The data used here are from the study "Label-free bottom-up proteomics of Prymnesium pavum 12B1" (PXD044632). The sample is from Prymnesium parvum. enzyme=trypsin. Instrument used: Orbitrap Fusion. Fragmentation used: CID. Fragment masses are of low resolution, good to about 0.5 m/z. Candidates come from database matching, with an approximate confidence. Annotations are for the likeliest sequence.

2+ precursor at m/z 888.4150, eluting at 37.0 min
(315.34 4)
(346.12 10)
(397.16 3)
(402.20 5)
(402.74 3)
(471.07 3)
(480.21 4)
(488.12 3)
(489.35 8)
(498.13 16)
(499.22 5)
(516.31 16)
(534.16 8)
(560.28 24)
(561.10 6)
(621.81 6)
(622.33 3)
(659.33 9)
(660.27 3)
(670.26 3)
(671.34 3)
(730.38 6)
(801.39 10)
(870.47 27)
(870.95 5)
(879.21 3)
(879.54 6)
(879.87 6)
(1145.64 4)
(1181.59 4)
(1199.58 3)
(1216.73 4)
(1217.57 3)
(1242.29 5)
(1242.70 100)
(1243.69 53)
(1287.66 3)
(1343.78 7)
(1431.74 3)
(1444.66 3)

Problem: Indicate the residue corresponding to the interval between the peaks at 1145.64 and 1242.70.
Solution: The observed gap, 97.06, agrees with the residue mass of proline (P), 97.05.

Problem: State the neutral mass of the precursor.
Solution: Subtract 1.00728 from the m/z and multiply the result by 2: 1774.815 Da.

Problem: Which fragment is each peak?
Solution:
- y(13), 1242.70
- y(13) isotope, 1243.69
- y(6), 560.28
- b(5)-H2O, 516.31
- y(9), 801.39
- b(3), 346.12
- y(7), 659.33
- b(5), 534.16
- y(5), 489.35
- y(14), 1343.78
- y(8), 730.38
- y(6) isotope, 561.10
- prec-H2O++, 879.54
- y(13)++, 621.81
- y(4), 402.20
- y(3), 315.34
- y(12), 1145.64
- b(15)-NH3, 1444.66
- y(7) isotope, 660.27
- b(12)-NH3, 1199.58
- b(13), 1287.66

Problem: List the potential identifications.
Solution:
1. TEDSTPTNEAAVASSPAK, very strong, 99%

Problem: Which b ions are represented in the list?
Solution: b3, b5 and b13.

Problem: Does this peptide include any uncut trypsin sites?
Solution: Zero.

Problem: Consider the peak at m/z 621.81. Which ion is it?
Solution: The signal at m/z 621.81 corresponds to y(13)++, namely the last 13 residues (PTNEAAVASSPAK), charge 2+.